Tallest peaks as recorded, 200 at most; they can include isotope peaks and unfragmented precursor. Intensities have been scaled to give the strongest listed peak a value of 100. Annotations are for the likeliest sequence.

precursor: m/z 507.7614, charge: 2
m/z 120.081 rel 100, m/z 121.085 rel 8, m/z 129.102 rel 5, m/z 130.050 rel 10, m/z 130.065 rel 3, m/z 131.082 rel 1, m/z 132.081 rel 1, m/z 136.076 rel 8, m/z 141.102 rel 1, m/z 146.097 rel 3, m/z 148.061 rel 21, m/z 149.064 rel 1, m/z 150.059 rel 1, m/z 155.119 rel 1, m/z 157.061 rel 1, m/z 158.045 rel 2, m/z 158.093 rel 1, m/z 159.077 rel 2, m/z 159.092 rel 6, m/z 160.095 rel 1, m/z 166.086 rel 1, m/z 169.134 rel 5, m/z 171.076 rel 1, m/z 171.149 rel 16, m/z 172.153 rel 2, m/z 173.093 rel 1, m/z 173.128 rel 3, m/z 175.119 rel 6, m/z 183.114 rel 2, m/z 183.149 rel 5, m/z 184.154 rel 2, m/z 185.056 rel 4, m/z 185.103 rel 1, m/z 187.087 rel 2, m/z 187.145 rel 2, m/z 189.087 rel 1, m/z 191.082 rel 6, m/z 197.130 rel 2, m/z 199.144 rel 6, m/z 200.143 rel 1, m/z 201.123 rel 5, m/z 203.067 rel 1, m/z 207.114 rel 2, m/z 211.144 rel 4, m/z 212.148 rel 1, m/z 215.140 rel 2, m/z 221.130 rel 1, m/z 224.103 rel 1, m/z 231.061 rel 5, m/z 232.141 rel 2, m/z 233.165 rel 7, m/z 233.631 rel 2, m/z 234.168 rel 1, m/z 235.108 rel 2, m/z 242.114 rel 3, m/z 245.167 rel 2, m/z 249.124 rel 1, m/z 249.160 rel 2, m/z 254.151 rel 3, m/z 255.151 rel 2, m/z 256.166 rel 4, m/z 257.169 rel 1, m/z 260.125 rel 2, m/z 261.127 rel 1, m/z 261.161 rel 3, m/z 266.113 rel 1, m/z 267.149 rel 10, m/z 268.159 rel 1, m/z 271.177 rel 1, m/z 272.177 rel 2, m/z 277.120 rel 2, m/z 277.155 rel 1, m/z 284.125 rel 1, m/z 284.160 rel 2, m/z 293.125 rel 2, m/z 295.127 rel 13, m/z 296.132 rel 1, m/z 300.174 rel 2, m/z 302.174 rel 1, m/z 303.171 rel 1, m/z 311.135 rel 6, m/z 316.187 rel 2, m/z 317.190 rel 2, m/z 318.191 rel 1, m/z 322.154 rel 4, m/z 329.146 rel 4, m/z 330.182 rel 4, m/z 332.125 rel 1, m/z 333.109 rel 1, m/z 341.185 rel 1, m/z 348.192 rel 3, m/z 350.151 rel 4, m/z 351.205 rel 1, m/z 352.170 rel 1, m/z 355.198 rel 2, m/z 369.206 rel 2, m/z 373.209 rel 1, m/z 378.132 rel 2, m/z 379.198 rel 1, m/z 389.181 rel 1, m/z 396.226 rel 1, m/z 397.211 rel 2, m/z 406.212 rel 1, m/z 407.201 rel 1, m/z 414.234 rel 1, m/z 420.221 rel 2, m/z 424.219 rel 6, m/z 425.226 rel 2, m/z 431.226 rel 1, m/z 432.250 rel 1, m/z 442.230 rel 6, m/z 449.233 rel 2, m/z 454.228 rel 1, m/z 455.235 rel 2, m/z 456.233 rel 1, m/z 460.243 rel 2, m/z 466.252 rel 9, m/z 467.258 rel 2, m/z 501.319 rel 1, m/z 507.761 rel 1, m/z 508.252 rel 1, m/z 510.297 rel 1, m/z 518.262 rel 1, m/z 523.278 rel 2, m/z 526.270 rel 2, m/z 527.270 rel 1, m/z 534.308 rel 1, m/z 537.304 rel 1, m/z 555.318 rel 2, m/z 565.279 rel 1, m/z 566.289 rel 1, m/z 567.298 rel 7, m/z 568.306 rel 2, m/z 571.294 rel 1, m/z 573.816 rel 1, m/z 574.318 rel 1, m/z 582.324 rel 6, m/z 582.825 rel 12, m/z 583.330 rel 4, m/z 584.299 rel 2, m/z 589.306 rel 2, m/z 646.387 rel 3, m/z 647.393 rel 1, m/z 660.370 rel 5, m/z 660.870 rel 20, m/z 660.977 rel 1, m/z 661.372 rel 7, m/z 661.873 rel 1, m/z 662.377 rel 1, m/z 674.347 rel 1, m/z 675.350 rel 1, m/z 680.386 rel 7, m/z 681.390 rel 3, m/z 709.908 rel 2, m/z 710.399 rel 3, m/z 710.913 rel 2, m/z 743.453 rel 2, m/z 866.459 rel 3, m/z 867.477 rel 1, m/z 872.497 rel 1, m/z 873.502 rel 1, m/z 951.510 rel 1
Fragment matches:
120.081: F immonium
121.085: F immonium isotope
130.050: y(1)-H2O
148.061: y(1)
149.064: y(1) isotope
173.128: a(2)
183.114: b(2)-H2O
201.123: b(2)
242.114: internal SAT-H2O
254.151: b(3)-H2O
260.125: internal SAT
277.120: y(2)-H2O
284.160: internal TSI-H2O
295.127: y(2)
296.132: y(2) isotope
302.174: internal TSI
330.182: internal SIF-H2O
348.192: internal SIF
355.198: b(4)-H2O
373.209: b(4)
442.230: b(5)-H2O
460.243: b(5)
507.761: prec++
555.318: b(6)-H2O
867.477: b(8)
Leading candidate: ISATSIFFE
Reliability: very high, 98%
Modifications: none; Chemical formula: C48H71N9O15; Calculated mass: 1013.5070 Da

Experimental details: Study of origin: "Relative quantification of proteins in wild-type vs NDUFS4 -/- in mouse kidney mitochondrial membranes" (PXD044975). Sample from Mus musculus. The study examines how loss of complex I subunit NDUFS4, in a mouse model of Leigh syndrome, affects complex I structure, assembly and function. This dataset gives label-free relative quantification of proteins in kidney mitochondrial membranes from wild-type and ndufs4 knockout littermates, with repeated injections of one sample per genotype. The sample: material: kidney mitochondrial membranes; genotype: wild type; health: healthy; time: age 4-5 weeks. Protein digestion was performed with trypsin. Instrument = Q Exactive HF; fragmentation = HCD.